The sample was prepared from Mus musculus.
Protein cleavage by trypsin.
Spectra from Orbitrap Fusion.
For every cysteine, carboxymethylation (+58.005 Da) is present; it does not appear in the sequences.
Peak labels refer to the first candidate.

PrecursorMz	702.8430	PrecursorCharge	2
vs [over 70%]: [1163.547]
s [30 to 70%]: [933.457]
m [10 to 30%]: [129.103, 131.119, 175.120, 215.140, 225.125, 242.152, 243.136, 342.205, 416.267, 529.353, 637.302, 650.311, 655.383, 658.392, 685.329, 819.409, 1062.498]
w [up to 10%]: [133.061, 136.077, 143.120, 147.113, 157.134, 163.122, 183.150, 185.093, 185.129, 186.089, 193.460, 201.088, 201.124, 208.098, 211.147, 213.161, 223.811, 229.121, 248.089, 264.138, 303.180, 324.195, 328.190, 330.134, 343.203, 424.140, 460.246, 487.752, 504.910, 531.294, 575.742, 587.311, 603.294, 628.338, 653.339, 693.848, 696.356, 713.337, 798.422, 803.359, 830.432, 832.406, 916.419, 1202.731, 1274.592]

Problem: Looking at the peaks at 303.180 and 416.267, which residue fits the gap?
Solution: Spacing 113.087 -> leucine or isoleucine (L/I), residue mass 113.084.

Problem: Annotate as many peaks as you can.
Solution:
y1	175.120
internal-EL-CO	215.140
b2-NH3	225.125
b2	242.152
internal-EL	243.136
y2	303.180
b3	343.203
y3	416.267
y4	529.353
y10-H2O++	637.302
y5	658.392
parent-H2O++	693.848
y6	819.409
y7-NH3	916.419
y7	933.457
y8	1062.498
y9	1163.547
y10-NH3	1274.592

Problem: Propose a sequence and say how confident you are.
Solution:
  LQTENCELLQR | near certain, 99%

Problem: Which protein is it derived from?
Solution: General vesicular transport factor p115 (Uso1, Q9Z1Z0), residues 811 to 821.